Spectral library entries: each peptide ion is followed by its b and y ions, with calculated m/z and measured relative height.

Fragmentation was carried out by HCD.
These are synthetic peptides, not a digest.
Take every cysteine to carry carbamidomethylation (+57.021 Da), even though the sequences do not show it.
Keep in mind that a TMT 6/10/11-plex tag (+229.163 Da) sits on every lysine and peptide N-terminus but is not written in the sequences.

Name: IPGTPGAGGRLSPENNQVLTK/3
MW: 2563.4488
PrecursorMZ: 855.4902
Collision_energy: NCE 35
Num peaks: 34
343.254 94 b1
376.276 24 y1
440.307 2 b2
477.323 26 y2
497.328 4 b3
547.319 2 b10++
590.407 27 y3
598.376 11 b4
647.377 1 b12++
689.476 11 y4
752.450 1 b6
760.425 3 b14++
814.470 1 y12++
823.488 7 b7
871.492 2 y14++
874.468 2 b16++
880.509 1 b8
907.010 1 y15++
931.577 4 y6
935.521 2 y16++
938.497 4 b17++
984.047 23 y17++
988.032 2 b18++
1034.571 3 y18++
1044.574 2 b19++
1045.620 6 y7
1063.082 5 y19++
1095.097 2 b20++
1111.608 100 y20++
1174.663 1 y8
1271.716 9 y9
1358.748 3 y10
1471.832 3 y11
1967.087 1 y17

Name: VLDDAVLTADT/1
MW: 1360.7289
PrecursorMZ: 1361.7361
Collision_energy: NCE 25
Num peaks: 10
329.239 24 b1
442.323 19 b2
557.350 52 b3
672.377 69 b4
743.414 47 b5
842.482 100 b6
955.566 60 b7
1056.614 31 b8
1127.651 10 b9
1242.678 12 b10

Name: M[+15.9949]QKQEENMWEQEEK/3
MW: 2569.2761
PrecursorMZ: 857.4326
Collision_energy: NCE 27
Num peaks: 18
376.276 55 y1
431.765 5 b3++
505.318 49 y2
539.274 9 y6++
560.315 37 b5++
624.837 41 b6++
634.361 58 y3
681.858 56 b7++
747.378 100 b8++
762.419 77 y4
840.418 70 b9++
891.462 83 y5
904.939 84 b10++
968.969 18 b11++
1033.490 33 b12++
1077.541 41 y6
1208.582 33 y7
1322.625 15 y8

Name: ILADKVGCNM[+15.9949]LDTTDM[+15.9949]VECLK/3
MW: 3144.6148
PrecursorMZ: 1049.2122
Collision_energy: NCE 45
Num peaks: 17
343.254 100 b1
376.276 95 y1
456.338 45 b2
489.360 31 y2
500.334 15 b5++
527.375 23 b3
549.868 9 b6++
578.379 10 b7++
642.402 79 b4
649.390 37 y3
658.394 13 b8++
715.416 28 b9++
778.433 28 y4
877.501 17 y5
999.660 15 b5
1098.729 5 b6
1155.750 5 b7

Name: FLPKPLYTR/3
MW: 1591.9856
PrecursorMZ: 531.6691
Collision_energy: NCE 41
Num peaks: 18
175.119 55 y1
276.167 7 y2
377.239 66 b1
439.230 7 y3
472.820 100 b4++
490.323 53 b2
503.816 2 y6++
521.347 4 b5++
552.342 67 y7++
577.889 30 b6++
587.375 3 b3
608.884 28 y8++
649.367 34 y5
659.420 12 b7++
709.944 9 b8++
1006.625 3 y6
1103.677 25 y7
1216.761 3 y8

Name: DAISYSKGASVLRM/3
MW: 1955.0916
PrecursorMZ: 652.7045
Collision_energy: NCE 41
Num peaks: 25
150.058 10 y1
306.159 13 y2
345.197 100 b1
416.234 81 b2
419.243 9 y3
518.312 7 y4
529.318 55 b3
545.834 6 y8++
589.350 14 y9++
605.344 19 y5
612.355 25 b7++
616.350 44 b4
640.866 25 b8++
670.882 11 y10++
676.381 42 y6
714.398 32 y11++
719.901 88 b10++
733.403 36 y7
769.435 35 b11++
770.940 17 y12++
779.414 19 b5
806.458 37 y13++
825.977 27 b12++
866.446 12 b6
1177.693 6 y9

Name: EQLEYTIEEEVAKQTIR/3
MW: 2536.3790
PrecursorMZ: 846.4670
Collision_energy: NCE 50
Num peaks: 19
175.119 40 y1
288.203 7 y2
359.213 69 b1
389.251 6 y3
487.271 100 b2
517.309 5 y4
587.361 3 y8++
600.355 48 b3
729.398 90 b4
874.567 2 y5
892.461 24 b5
945.604 5 y6
993.509 12 b6
1106.593 2 b7
1173.715 2 y8
1235.636 2 b8
1302.758 2 y9
1431.800 2 y10
1544.885 1 y11

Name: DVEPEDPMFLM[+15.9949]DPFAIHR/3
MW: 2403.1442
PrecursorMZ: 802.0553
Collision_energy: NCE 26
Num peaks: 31
175.119 17 y1
312.178 25 y2
345.197 2 b1
370.714 34 y6++
425.262 11 y3
428.227 3 y7++
444.266 3 b2
496.299 9 y4
501.745 11 y8++
558.287 12 y9++
573.308 30 b3
631.821 20 y10++
643.367 4 y5
670.361 1 b4
697.341 3 y11++
740.420 63 y6
745.868 53 y12++
799.404 13 b5
855.447 32 y7
914.430 100 b6
1002.483 35 y8
1011.483 3 b7
1115.567 31 y9
1142.524 38 b8
1262.635 15 y10
1289.592 16 b9
1393.676 3 y11
1402.676 6 b10
1490.728 2 y12
1549.712 1 b11
1664.739 6 b12

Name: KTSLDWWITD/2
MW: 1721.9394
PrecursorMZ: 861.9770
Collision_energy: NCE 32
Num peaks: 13
235.092 10 y2
348.177 2 y3
502.313 100 b5++
587.428 3 b1
595.353 85 b6++
688.392 82 b7++
744.934 29 b8++
775.508 1 b3
795.458 7 b9++
888.592 2 b4
1003.619 13 b5
1189.698 11 b6
1375.777 5 b7

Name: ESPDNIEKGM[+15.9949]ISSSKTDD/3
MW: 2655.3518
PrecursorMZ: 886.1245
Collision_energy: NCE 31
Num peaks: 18
359.213 6 b1
446.245 5 b2
658.325 8 b4
686.380 5 b8++
707.377 1 y4
714.890 3 b9++
772.367 2 b5
788.408 2 b10++
794.409 2 y5
821.940 2 y11++
844.950 2 b11++
881.441 4 y6
886.461 100 y12++
1000.025 2 y14++
1014.494 2 b7
1081.557 1 y8
1106.064 1 y16++
1149.580 1 y17++

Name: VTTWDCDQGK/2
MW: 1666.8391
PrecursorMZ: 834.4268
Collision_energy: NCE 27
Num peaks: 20
329.239 90 b1
376.276 18 y1
430.286 35 b2
433.297 27 y2
531.334 29 b3
561.356 100 y3
569.263 2 y7++
670.311 2 y9++
676.383 9 y4
717.413 14 b4
832.440 63 b5
836.413 64 y5
951.440 22 y6
992.471 4 b6
1107.498 36 b7
1137.520 13 y7
1235.556 3 b8
1238.567 9 y8
1292.578 3 b9
1339.615 22 y9

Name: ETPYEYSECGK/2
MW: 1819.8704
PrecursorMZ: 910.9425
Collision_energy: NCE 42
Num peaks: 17
359.213 100 b1
376.276 14 y1
433.297 24 y2
460.260 47 b2
557.313 3 b3
593.328 28 y3
720.377 10 b4
722.370 11 y4
809.402 20 y5
849.419 18 b5
972.466 13 y6
1012.482 3 b6
1099.515 3 b7
1101.508 5 y7
1228.557 1 b8
1264.572 2 y8
1361.625 6 y9

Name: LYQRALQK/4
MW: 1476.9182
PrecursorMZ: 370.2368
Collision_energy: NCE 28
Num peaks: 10
376.276 45 y1
395.742 8 b4++
422.782 10 y5++
431.261 17 b5++
486.811 100 y6++
487.803 41 b6++
504.334 9 y2
506.318 7 b2
617.418 1 y3
688.456 2 y4

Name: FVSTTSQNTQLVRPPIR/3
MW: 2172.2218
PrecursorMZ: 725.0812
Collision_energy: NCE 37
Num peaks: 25
175.119 100 y1
377.239 50 b1
385.256 6 y3
425.785 3 y7++
476.307 28 b2
482.309 84 y4
489.814 3 y8++
540.338 6 y9++
563.339 19 b3
597.359 6 y10++
638.410 3 y5
661.389 3 y11++
664.387 22 b4
704.905 6 y12++
755.428 6 y13++
765.434 25 b5
805.952 6 y14++
846.468 16 b13++
849.468 25 y15++
852.466 16 b6
899.003 22 y16++
980.525 12 b7
1000.062 16 b16++
1094.568 6 b8
1195.616 3 b9